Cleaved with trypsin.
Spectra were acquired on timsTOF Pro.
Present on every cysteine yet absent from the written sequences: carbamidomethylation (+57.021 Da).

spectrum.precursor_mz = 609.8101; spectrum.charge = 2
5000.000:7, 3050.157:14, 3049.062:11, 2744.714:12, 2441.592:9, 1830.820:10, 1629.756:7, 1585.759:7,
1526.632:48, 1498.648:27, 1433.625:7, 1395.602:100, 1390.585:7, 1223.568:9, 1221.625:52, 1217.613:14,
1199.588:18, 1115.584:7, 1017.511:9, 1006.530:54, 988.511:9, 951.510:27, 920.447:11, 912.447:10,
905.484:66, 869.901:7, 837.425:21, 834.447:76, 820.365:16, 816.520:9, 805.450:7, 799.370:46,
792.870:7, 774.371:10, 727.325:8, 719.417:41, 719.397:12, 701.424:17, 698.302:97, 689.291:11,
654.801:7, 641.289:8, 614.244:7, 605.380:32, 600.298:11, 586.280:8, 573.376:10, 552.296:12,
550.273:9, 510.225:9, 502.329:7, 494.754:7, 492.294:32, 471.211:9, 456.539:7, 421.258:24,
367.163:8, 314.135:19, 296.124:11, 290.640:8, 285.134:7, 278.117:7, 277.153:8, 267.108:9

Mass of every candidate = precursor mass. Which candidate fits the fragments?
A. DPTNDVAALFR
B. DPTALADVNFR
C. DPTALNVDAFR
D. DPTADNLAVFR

(D)

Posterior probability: 99%
Peak assignments: 421.258 = y_3+ | 492.294 = y_4+ | 605.380 = y_5+ | 719.417 = y_6+ | 834.447 = y_7+ | 905.484 = y_8+ | 1006.530 = y_9+ | 552.296 = y_10++ | 314.135 = b_3+ | 614.244 = b_6+ | 727.325 = b_7+ | 988.511 = y_9-H2O+ | 296.124 = b_3-H2O+ | 367.163 = b_4-H2O+